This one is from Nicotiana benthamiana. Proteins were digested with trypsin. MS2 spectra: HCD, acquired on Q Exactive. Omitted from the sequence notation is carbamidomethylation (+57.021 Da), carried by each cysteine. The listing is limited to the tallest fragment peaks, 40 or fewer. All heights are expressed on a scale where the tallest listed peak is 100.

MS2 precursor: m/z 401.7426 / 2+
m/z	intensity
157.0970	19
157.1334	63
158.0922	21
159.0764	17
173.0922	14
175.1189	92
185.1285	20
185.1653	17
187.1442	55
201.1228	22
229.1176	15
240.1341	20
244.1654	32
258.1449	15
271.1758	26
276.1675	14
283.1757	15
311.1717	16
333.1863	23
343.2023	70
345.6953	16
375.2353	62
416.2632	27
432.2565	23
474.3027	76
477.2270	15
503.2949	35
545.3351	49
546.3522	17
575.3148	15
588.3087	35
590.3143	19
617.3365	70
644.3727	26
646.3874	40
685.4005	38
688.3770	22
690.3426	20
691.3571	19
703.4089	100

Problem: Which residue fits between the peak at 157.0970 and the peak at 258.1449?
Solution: They sit 101.0479 apart, and that matches threonine (T) (residue mass 101.0477).

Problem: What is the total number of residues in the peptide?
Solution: It contains 8 residues.

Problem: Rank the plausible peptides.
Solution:
- VGTAVVTR | 99%

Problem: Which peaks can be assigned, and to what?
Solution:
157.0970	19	b2
157.1334	63	unassigned
158.0922	21	y1-NH3
159.0764	17	internal GT
173.0922	14	internal TA
175.1189	92	y1
185.1285	20	unassigned
185.1653	17	unassigned
187.1442	55	unassigned
201.1228	22	internal VT
229.1176	15	unassigned
240.1341	20	b3-H2O
244.1654	32	unassigned
258.1449	15	b3
271.1758	26	unassigned
276.1675	14	y2
283.1757	15	unassigned
311.1717	16	b4-H2O
333.1863	23	unassigned
343.2023	70	y7-H2O 2+
345.6953	16	unassigned
375.2353	62	y3
416.2632	27	unassigned
432.2565	23	unassigned
474.3027	76	y4
477.2270	15	unassigned
503.2949	35	unassigned
545.3351	49	y5
546.3522	17	unassigned
575.3148	15	unassigned
588.3087	35	unassigned
590.3143	19	unassigned
617.3365	70	unassigned
644.3727	26	unassigned
646.3874	40	y6
685.4005	38	y7-H2O
688.3770	22	unassigned
690.3426	20	unassigned
691.3571	19	unassigned
703.4089	100	y7

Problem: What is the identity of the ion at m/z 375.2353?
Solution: m/z 375.2353 is labelled y3, which refers to the last 3 residues (VTR), charge 1+.

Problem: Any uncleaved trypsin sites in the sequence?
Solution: No missed cleavages.